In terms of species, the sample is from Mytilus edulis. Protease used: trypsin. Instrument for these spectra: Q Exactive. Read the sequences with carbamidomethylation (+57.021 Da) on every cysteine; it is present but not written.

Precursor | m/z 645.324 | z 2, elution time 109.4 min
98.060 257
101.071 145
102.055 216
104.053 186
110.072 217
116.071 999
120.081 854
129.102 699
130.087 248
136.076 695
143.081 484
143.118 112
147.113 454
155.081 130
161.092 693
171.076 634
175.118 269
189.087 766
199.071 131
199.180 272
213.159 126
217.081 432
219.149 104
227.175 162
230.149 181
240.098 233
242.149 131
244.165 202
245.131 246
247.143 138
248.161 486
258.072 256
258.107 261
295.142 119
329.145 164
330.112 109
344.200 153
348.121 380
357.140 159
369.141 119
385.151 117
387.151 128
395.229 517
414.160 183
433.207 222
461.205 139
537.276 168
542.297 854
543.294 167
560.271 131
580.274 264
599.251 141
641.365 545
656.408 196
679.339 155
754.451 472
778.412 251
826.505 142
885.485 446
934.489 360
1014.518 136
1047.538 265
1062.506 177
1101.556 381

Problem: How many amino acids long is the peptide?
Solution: Residue count: 11.

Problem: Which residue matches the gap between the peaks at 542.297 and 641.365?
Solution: The match is valine (V): gap 99.068, residue mass 99.068.

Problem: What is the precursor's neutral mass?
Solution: 1288.633 Da [(m/z − 1.00728) × 2].

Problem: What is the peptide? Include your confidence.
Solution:
- STSEMLVFFTK	99%

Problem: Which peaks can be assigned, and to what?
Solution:
m/z 102.055: Imm-E
m/z 104.053: Imm-M
m/z 120.081: Imm-F
m/z 129.102: y1-H2O
m/z 130.087: y1-NH3
m/z 147.113: y1
m/z 161.092: a2
m/z 171.076: b2-H2O
m/z 189.087: b2
m/z 199.071: int SE-H2O
m/z 213.159: int LV
m/z 217.081: int SE
m/z 219.149: int VF-CO
m/z 230.149: y2-H2O
m/z 245.131: int ML
m/z 247.143: int VF
m/z 248.161: y2
m/z 258.107: b3-H2O
m/z 295.142: int FF
m/z 330.112: int SEM-H2O
m/z 344.200: int MLV
m/z 348.121: int SEM
m/z 387.151: b4-H2O
m/z 395.229: y3
m/z 461.205: int SEML
m/z 542.297: y4
m/z 641.365: y5
m/z 754.451: y6
m/z 885.485: y7
m/z 1101.556: y9

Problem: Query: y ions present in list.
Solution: y1, y2, y3, y4, y5, y6, y7 and y9.

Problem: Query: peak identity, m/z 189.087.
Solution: The ion at m/z 189.087 is b2, corresponding to the first 2 residues (ST), charge 1+.

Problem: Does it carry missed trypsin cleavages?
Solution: None.